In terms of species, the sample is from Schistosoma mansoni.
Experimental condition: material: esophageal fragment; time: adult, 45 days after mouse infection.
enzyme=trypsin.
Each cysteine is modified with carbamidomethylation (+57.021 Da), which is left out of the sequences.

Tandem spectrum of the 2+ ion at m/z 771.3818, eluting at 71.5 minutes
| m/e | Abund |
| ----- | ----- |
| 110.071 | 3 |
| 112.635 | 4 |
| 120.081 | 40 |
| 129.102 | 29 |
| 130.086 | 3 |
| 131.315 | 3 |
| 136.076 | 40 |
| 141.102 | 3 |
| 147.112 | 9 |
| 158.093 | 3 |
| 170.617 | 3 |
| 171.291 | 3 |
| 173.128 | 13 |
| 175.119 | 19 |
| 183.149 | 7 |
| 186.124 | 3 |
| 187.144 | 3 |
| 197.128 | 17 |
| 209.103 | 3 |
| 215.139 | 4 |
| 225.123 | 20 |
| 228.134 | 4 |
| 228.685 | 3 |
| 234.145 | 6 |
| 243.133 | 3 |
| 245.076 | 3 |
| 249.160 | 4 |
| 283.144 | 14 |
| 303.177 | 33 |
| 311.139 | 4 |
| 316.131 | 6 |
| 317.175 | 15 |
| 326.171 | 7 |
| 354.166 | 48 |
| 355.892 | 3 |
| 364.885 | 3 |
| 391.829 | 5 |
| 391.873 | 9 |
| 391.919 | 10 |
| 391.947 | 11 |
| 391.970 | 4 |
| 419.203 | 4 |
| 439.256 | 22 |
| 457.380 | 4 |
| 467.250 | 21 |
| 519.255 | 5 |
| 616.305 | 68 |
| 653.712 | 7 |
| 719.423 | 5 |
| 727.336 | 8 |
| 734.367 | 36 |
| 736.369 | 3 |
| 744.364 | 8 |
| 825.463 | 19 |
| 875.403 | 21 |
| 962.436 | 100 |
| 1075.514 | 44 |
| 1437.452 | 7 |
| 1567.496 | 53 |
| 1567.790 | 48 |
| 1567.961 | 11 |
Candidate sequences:
1. [Gln->pyro-Glu]-QLEIISMQPTDAGR	confident, 99%
Modified residues: cyclisation to pyroglutamate on the N-terminus
Monoisotopic mass: 1540.7555 Da
Precursor error: -4.2 ppm
Intensity explained: 49%
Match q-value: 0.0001
Organism: Schistosoma mansoni
Observed mass: 1540.749 Da
Order not shown by the fragments: Q1-L2, T10-D11, A12-G13
Ions assigned: y_1-NH3 = 158.093, y_1 = 175.119, a_2 = 197.128, internal-LE-CO = 215.139, b_2 = 225.123, internal-LE = 243.133, y_3 = 303.177, a_3 = 326.171, b_3 = 354.166, a_4 = 439.256, b_4 = 467.250, y_5 = 519.255, y_6 = 616.305, y_7-NH3 = 727.336, y_7 = 744.364, y_8 = 875.403, y_9 = 962.436, y_10 = 1075.514